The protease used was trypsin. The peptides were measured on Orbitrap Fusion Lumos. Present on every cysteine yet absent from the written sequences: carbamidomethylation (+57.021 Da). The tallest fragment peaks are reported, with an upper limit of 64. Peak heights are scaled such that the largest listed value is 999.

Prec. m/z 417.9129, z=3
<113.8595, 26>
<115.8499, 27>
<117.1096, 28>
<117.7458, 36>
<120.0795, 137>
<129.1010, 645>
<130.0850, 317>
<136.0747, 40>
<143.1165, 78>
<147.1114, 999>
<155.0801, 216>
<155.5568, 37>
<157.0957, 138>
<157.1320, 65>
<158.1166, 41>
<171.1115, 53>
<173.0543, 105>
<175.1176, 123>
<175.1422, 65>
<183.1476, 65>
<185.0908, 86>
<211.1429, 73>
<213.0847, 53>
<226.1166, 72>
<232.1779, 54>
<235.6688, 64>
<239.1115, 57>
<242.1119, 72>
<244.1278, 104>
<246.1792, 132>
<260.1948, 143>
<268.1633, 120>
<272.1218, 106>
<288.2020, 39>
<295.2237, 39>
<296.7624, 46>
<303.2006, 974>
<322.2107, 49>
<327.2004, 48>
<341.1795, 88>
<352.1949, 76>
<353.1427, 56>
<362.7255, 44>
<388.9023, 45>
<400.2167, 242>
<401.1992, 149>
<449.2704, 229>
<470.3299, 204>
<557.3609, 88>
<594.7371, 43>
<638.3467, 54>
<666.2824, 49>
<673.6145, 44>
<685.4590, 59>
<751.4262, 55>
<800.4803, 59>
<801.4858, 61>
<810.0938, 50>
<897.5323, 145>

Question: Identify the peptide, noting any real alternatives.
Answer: SPGIPDKSPIIK
Probability: 99%
Alternative assignments: none found

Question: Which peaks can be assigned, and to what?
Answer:
147.1114  y1
260.1948  y2
470.3299  y4
235.6688  y4++
557.3609  y5
685.4590  y6
800.4803  y7
897.5323  y8
449.2704  y8++
388.9023  y11+++
185.0908  b2
242.1119  b3
129.1010  y1-H2O
130.0850  y1-NH3
157.0957  a2
268.1633  internal-PGI
341.1795  internal-PDK
638.3467  internal-PDKSPI
801.4858  y7 13C